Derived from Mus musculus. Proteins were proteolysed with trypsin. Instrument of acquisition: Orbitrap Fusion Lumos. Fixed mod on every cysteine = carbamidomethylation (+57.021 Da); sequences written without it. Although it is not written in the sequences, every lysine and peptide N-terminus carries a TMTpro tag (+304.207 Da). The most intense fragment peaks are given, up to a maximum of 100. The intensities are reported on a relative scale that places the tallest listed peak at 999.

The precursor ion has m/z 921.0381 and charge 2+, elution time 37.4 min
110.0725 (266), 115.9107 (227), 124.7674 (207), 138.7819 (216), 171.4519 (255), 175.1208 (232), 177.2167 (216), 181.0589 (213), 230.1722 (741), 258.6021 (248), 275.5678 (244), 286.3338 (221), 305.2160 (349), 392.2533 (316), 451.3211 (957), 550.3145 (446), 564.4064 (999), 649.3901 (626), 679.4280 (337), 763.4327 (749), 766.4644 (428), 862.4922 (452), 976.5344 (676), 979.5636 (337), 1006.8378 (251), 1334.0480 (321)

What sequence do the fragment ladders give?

For the precursor at m/z 921.0381 in charge state 2+, the neutral mass is 1840.062 Da.

y series read C-terminus first; origin at water plus a proton (19.018):
y1 451.3211: +432.3033 = K(+304.21)
y2 564.4064: +113.0853 = L/I
y3 679.4280: +115.0216 = D
y4 766.4644: +87.0364 = S
y6 979.5636: +213.0992 = a gap that could be N + V
From: last y ion; to: whole peptide (MH+); difference: 861.51 = residues left unassigned

b series, N-terminal end first, starting from the mass of a proton (1.007):
b1 392.2533: +391.2460 = S with the terminal +304.21
b3 550.3145: +158.0612 = a gap that could be A + S, or G + T
b4 649.3901: +99.0756 = V
b5 763.4327: +114.0426 = N
b6 862.4922: +99.0595 = V
b7 976.5344: +114.0422 = N

Joining the ladders at b 976.5344 and y 766.4644: 99.08 = V

These singly charged ions give only part of the sequence: S{158.0612}VNVNVSDLK. Any L could be I.

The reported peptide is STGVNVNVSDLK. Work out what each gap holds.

- TG: calculated 158.069, observed 158.0612
Its calculated mass is 1840.055 Da, and the precursor gives 1840.062.

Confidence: 0.99
Peak annotations: 451.3211 [y1], 564.4064 [y2], 679.4280 [y3], 766.4644 [y4], 979.5636 [y6], 392.2533 [b1], 550.3145 [b3], 649.3901 [b4], 763.4327 [b5], 862.4922 [b6], 976.5344 [b7], 305.2160 [cleaved tag]